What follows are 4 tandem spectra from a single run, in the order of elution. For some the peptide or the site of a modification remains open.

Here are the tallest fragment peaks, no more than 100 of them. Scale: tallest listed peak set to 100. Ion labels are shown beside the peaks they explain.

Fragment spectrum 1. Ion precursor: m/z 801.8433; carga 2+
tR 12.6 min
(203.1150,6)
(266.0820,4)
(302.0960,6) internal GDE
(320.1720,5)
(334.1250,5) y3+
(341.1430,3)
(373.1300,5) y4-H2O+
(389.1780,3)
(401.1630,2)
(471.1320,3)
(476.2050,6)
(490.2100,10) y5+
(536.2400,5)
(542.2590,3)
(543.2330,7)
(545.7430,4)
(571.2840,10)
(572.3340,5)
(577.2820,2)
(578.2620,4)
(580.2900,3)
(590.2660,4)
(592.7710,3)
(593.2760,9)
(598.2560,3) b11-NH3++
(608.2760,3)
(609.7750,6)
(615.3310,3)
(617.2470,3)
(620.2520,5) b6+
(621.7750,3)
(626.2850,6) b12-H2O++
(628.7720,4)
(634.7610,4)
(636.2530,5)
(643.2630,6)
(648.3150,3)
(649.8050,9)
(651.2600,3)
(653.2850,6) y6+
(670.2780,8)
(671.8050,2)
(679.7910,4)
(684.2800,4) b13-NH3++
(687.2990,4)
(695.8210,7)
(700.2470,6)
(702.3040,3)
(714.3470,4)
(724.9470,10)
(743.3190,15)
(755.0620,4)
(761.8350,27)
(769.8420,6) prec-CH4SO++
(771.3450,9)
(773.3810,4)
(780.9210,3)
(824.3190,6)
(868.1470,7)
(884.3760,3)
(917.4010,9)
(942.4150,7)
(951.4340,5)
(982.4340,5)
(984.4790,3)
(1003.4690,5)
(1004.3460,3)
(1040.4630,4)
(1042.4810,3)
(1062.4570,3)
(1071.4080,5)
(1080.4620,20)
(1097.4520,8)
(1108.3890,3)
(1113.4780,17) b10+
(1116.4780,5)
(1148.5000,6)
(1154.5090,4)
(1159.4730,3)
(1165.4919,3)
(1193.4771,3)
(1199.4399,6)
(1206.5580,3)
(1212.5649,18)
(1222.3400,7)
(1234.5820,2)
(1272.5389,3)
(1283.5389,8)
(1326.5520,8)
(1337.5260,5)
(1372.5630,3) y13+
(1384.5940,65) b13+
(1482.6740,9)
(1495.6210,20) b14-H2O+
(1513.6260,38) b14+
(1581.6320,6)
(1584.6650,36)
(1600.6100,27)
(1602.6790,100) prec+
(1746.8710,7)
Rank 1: MVGM[Oxidation]GQKDSYVGDEA
Estimated confidence: highly likely
Also possible: M[Oxidation]VGMGQKDSYVGDEA - less likely
Same sequence; the site is what is uncertain.
Peptide ends: one end was not made by the enzyme

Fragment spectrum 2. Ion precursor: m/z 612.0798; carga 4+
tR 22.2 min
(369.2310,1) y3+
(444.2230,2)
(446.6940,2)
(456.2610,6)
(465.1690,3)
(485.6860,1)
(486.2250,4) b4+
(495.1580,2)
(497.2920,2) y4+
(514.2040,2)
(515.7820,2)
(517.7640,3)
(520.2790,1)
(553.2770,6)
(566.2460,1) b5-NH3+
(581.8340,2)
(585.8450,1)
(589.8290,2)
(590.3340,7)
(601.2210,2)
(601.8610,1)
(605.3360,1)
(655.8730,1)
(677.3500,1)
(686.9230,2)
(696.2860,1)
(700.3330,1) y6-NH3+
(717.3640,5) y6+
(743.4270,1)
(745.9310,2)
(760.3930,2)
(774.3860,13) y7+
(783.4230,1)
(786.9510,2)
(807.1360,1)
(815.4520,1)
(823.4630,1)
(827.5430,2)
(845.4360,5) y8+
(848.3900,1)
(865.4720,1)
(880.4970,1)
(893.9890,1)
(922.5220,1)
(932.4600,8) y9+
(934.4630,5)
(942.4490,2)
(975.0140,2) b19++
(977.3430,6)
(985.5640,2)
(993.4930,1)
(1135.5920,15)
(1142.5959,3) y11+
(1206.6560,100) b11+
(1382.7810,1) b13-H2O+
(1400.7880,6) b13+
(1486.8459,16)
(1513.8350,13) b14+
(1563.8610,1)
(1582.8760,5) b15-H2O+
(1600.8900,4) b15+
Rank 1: REEAPSLRPVAPPISAGGYQPRP
Estimated confidence: highly likely
Peptide ends: one end was not made by the enzyme

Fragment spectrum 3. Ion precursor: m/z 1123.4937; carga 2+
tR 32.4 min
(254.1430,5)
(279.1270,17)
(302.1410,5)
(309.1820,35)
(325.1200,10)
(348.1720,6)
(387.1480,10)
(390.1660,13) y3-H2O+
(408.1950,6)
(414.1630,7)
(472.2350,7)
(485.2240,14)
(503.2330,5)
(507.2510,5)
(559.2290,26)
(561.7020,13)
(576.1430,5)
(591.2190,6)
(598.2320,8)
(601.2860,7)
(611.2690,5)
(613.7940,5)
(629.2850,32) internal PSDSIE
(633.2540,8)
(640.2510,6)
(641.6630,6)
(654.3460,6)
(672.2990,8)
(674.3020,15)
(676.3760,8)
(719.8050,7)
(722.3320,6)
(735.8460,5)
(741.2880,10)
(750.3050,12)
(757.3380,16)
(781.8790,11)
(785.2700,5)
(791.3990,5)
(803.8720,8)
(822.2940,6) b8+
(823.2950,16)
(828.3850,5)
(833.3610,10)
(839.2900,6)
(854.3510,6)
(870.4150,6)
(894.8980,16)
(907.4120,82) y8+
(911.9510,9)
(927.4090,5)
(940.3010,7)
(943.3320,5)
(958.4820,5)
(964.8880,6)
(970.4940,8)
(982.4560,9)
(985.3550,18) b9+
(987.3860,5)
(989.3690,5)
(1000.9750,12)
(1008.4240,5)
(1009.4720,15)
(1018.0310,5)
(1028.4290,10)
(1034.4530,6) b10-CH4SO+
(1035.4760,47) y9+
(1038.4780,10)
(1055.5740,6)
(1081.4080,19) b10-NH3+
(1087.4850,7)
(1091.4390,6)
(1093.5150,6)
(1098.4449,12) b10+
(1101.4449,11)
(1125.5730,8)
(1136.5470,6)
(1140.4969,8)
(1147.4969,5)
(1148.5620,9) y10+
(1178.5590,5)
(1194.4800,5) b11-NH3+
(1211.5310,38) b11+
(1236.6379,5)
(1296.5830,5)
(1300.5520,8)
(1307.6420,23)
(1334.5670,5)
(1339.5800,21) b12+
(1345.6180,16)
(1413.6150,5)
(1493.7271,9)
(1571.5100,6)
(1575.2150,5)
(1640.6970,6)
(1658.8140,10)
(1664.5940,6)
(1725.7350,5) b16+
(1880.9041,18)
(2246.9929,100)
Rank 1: NGGETSEM[Oxidation]YLIQPSDSIEPY
Estimated confidence: highly likely
Peptide ends: one end was not made by the enzyme

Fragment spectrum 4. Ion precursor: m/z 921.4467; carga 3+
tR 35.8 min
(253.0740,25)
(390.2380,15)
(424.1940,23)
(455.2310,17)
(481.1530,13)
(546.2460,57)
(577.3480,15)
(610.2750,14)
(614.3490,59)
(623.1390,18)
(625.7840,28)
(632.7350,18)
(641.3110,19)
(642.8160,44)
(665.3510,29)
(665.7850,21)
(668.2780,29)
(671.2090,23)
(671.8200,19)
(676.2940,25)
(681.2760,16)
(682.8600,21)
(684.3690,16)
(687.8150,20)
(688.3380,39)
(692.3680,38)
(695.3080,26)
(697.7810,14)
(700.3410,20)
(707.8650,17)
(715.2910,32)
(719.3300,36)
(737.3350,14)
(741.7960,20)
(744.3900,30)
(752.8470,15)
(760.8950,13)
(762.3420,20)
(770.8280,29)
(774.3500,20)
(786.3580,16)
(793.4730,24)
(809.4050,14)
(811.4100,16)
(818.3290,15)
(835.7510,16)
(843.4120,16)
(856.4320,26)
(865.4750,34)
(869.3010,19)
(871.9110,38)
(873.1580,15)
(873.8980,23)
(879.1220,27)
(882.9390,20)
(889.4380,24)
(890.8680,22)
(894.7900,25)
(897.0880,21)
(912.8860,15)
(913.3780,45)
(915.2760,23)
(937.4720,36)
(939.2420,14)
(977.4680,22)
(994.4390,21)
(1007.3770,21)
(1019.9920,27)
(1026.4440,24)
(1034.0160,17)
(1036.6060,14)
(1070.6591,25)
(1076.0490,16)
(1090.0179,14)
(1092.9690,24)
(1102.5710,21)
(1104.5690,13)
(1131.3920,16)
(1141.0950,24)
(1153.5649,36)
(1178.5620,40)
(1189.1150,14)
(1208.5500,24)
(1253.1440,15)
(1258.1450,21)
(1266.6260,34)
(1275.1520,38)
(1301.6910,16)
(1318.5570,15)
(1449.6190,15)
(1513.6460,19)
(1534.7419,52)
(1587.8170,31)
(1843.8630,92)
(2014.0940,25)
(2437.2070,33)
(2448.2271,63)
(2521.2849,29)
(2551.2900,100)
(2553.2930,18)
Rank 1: none found

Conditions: The sample is from Sus scrofa domesticus. Sample details: material: wound fluid from dressing; time: 24 hours post infection (day 1); extract: endogenous peptides (30 kDa filtrate). Proteolytic enzyme: trypsin. Measured on timsTOF HT.